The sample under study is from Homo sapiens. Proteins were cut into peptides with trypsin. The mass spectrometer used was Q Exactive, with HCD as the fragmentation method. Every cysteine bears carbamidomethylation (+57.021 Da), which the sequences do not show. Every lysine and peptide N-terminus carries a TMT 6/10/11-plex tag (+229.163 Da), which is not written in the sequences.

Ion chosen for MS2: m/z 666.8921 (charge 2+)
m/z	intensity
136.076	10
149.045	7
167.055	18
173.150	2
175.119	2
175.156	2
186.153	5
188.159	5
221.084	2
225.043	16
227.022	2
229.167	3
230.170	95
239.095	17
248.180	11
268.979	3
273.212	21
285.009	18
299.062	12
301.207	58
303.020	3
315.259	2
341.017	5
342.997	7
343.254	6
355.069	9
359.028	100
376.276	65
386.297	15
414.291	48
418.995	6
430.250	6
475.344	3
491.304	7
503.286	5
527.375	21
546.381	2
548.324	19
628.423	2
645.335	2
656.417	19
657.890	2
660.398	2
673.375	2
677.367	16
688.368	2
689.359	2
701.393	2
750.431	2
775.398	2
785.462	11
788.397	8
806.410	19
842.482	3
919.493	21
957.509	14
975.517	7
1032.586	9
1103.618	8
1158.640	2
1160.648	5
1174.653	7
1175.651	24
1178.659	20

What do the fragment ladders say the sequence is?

The precursor ion at m/z 666.8921 carries charge 2+, so its neutral mass is 1331.770 Da.

y ions read from the C-terminal end; the starting point is water plus a proton (19.018):
y1 376.276: +357.258 = K(+229.16)
y2 491.304: +115.028 = D
y3 548.324: +57.020 = G
y4 677.367: +129.043 = E
y5 806.410: +129.043 = E
y6 919.493: +113.083 = L/I
y7 1032.586: +113.093 = L/I
Final y -> MH+: 300.19 = A with the terminal +229.16

b series, read from the N-terminus, beginning at a proton (1.007):
b1 301.207: +300.200 = A with the terminal +229.16
b2 414.291: +113.084 = L/I
b3 527.375: +113.084 = L/I
b4 656.417: +129.042 = E
b5 785.462: +129.045 = E
b6 842.482: +57.020 = G
b7 957.509: +115.027 = D
From the last b ion up to MH+ less water: 357.26 = K(+229.16)

The matched peptide is AIIEEGDK, calculated mass 1331.770 Da. The masses do not tell L from I, so that choice is not read from the ladders.

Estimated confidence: 99%
Assignments: 230.170 -> whole tag; 376.276 -> y1; 301.207 -> b1; 414.291 -> b2; 919.493 -> y6; 527.375 -> b3; 273.212 -> a1; 656.417 -> b4; 548.324 -> y3; 806.410 -> y5; 677.367 -> y4; 386.297 -> a2; 957.509 -> b7; 785.462 -> b5; 1032.586 -> y7; 788.397 -> y5-18; 491.304 -> y2; 842.482 -> b6; 628.423 -> a4; 657.890 -> p-18^2